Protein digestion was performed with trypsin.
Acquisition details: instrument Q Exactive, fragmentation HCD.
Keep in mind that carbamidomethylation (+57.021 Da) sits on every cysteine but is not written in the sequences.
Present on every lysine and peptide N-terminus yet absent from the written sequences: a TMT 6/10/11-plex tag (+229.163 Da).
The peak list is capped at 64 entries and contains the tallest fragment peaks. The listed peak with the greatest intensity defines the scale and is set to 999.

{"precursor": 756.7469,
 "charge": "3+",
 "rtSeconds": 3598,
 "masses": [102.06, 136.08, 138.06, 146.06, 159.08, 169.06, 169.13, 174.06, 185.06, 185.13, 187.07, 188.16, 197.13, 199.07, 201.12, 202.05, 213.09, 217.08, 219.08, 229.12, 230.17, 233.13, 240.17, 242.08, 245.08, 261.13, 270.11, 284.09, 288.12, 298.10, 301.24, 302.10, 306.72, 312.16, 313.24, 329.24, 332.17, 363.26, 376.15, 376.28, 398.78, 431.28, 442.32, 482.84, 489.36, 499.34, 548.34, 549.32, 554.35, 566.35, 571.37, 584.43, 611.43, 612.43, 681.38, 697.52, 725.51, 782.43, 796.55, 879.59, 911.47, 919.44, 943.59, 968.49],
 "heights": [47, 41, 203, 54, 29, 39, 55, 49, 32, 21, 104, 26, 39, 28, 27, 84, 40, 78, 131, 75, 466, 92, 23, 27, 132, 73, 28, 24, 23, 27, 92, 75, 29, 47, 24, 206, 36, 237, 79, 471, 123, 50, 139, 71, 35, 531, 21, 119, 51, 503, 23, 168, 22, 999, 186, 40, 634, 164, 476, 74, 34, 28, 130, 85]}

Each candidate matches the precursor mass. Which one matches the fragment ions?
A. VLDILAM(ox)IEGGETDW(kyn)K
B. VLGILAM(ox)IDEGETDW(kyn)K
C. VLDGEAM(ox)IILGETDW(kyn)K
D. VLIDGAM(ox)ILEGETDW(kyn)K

It is B, VLGILAM(ox)IDEGETDW(kyn)K. Ion types: b and y; matched: 8 for A, 13 for B, 8 for C and 8 for D.

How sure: 90%
Labelled peaks: 102.06 E immonium; 159.08 EG-CO internal; 169.06 EG-H2O internal; 185.13 LA internal; 187.07 EG internal; 199.07 TD-H2O internal; 201.12 ID-CO internal; 217.08 TD internal; 219.08 AM(ox) internal; 229.12 ID internal; 230.17 whole tag; 233.13 M(ox)I-CO internal; 245.08 DE internal; 261.13 M(ox)I internal; 270.11 GET-H2O internal; 284.09 DEG-H2O internal; 288.12 GET internal; 301.24 a1; 302.10 DEG internal; 329.24 b1; 332.17 LAM(ox) internal; 376.15 M(ox)ID internal; 376.28 y1; 442.32 b2; 499.34 b3; 548.34 y2-H2O; 549.32 y2-NH3; 566.35 y2; 584.43 a4; 612.43 b4; 681.38 y3; 697.52 a5; 725.51 b5; 782.43 y4; 796.55 b6; 879.59 b7-CH4SO; 911.47 y5; 943.59 b7; 968.49 y6